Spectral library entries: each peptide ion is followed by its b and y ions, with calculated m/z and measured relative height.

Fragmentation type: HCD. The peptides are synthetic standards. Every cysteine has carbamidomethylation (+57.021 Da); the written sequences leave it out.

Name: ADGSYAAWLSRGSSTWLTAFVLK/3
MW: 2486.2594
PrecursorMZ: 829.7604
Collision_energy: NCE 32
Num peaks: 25
147.113 16 y1
187.071 31 b2
244.093 16 b3
260.197 36 y2
331.125 12 b4
359.265 16 y3
494.188 4 b5
506.334 15 y4
565.225 8 b6
577.371 13 y5
678.419 28 y6
733.412 4 y13(2+)
776.928 24 y14(2+)
791.503 20 y7
833.470 39 y15(2+)
926.509 70 y16(2+)
962.028 91 y17(2+)
977.582 14 y8
997.547 100 y18(2+)
1079.078 48 y19(2+)
1122.594 13 y20(2+)
1151.105 31 y21(2+)
1165.662 7 y10
1208.618 7 y22(2+)
1665.932 4 y15

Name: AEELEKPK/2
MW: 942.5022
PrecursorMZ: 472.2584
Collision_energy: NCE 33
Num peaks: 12
147.113 12 y1
201.087 88 b2
244.166 42 y2
307.697 5 y5(2+)
330.130 22 b3
372.261 26 y3
436.740 8 y7(2+)
443.214 4 b4
501.303 40 y4
614.387 44 y5
743.430 100 y6
872.472 10 y7

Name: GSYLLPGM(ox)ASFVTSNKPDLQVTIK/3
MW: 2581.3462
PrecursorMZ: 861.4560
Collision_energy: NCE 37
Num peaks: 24
145.061 3 b2
147.113 21 y1
260.197 13 y2
308.124 100 b3
361.245 26 y3
421.208 37 b4
460.313 14 y4
534.292 3 b5
588.372 8 y5
672.380 3 y12(2+)
701.456 16 y6
816.483 2 y7
874.483 4 y16(2+)
913.535 45 y8
976.512 3 y18(2+)
1025.038 7 y19(2+)
1041.630 8 y9
1155.673 6 y10
1242.705 13 y11
1343.753 19 y12
1442.821 6 y13
1589.890 4 y14
1676.922 4 y15
1747.959 2 y16

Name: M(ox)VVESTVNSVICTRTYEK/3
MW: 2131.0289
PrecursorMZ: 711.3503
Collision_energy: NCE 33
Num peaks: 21
147.113 54 y1
247.111 47 b2
276.155 11 y2
346.180 36 b3
628.819 12 y10(2+)
685.840 11 y11(2+)
696.367 31 y5
735.375 17 y12(2+)
785.898 19 y13(2+)
797.415 20 y6
829.414 30 y14(2+)
893.936 27 y15(2+)
928.948 14 b16(2+)
943.470 23 y16(2+)
957.446 57 y7
1070.530 100 y8
1169.598 18 y9
1175.598 9 b11
1256.630 33 y10
1370.673 40 y11
1469.742 10 y12

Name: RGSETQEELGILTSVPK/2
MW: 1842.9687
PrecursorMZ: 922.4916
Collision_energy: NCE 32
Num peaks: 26
147.113 12 y1
214.130 1 b2
244.166 100 y2
343.234 5 y3
430.204 3 b4
430.266 4 y4
459.202 5 b8(2+)
515.744 6 b9(2+)
531.314 3 y5
544.254 30 b10(2+)
600.796 18 b11(2+)
644.398 4 y6
657.338 7 b12(2+)
659.311 3 b6
707.862 7 b13(2+)
788.353 5 b7
814.503 1 y8
917.396 14 b8
927.587 1 y9
1030.480 10 b9
1087.501 45 b10
1200.585 33 b11
1313.670 9 b12
1414.717 3 b13
1501.749 11 b14
1600.818 28 b15

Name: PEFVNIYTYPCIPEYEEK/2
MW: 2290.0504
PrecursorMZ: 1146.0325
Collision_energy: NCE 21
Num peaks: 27
147.113 3 y1
227.103 7 b2
276.155 7 y2
374.171 15 b3
405.198 6 y3
473.239 18 b4
568.261 5 y4
587.282 18 b5
697.304 1 y5
700.366 52 b6
794.357 63 y6
796.353 3 y12(2+)
863.430 20 b7
907.441 3 y7
964.477 16 b8
1032.985 2 y16(2+)
1067.471 2 y8
1127.541 39 b9
1164.524 100 y9
1224.594 1 b10
1327.588 25 y10
1384.624 2 b11
1428.635 22 y11
1497.708 12 b12
1591.698 34 y12
1704.783 5 y13
1818.825 6 y14

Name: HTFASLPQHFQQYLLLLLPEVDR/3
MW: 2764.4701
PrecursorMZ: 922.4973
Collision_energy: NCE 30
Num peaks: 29
175.119 32 y1
239.114 66 b2
386.182 5 b3
389.214 4 y3
457.219 5 b4
510.257 11 b9(2+)
583.791 16 b10(2+)
615.310 100 y5
647.820 14 b11(2+)
657.336 22 b6
711.849 31 b12(2+)
728.394 64 y6
793.381 45 b13(2+)
841.478 73 y7
849.923 40 b14(2+)
882.447 15 b8
906.465 27 b15(2+)
942.523 3 y15(2+)
954.562 68 y8
963.007 15 b16(2+)
1055.078 16 y17(2+)
1067.646 60 y9
1180.730 27 y10
1264.189 7 y21(2+)
1294.633 5 b11
1343.793 19 y11
1471.852 5 y12
1599.911 5 y13
1746.979 4 y14

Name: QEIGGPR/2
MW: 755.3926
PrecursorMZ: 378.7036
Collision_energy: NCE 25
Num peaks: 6
175.119 23 y1
250.153 20 y5(2+)
258.108 6 b2
329.193 27 y3
386.215 100 y4
499.299 46 y5

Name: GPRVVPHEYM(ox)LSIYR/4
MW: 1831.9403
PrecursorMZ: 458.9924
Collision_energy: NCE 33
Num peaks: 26
155.081 1 b2
175.119 22 y1
255.163 4 b5(2+)
269.653 1 y4(2+)
291.496 1 b8(3+)
303.690 5 b6(2+)
311.183 1 b3
338.182 44 y2
372.219 23 b7(2+)
394.862 1 b10(3+)
410.251 4 b4
436.741 83 b8(2+)
451.266 58 y3
461.568 4 b12(3+)
509.319 20 b5
518.272 100 b9(2+)
538.298 52 y4
560.296 7 y13(3+)
591.790 58 b10(2+)
606.372 2 b6
648.332 5 b11(2+)
651.382 10 y5
691.848 1 b12(2+)
743.431 7 b7
872.474 3 b8
1035.537 1 b9

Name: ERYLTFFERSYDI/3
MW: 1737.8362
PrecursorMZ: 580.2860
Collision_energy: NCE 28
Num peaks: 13
132.102 22 y1
247.129 11 y2
332.177 3 b5(2+)
562.298 8 b4
621.817 5 b9(2+)
653.325 3 y5
663.346 15 b5
746.865 23 b11(2+)
782.368 16 y6
804.378 100 b12(2+)
810.414 15 b6
929.436 16 y7
1076.505 5 y8

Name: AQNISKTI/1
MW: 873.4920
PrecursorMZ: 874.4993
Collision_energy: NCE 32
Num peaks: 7
200.103 59 b2
314.146 100 b3
361.245 20 y3
427.230 27 b4
448.277 23 y4
514.262 15 b5
743.405 29 b7

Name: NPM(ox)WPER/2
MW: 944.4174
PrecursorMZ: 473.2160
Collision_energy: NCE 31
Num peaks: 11
175.119 19 y1
212.103 7 b2
294.150 1 y4(2+)
304.162 4 y2
359.138 9 b3
367.668 5 y5(2+)
401.214 67 y3
416.195 95 y6(2+)
587.294 100 y4
734.329 24 y5
831.382 6 y6

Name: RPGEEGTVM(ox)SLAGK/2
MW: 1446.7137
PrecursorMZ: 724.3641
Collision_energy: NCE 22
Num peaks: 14
147.113 37 y1
204.134 100 y2
254.161 91 b2
275.171 65 y3
440.225 30 b4
440.234 30 y9(2+)
587.282 41 b11(2+)
622.801 100 b12(2+)
973.441 56 b9
1060.473 46 b10
1173.557 75 b11
1194.567 98 y12
1244.594 89 b12
1301.615 43 b13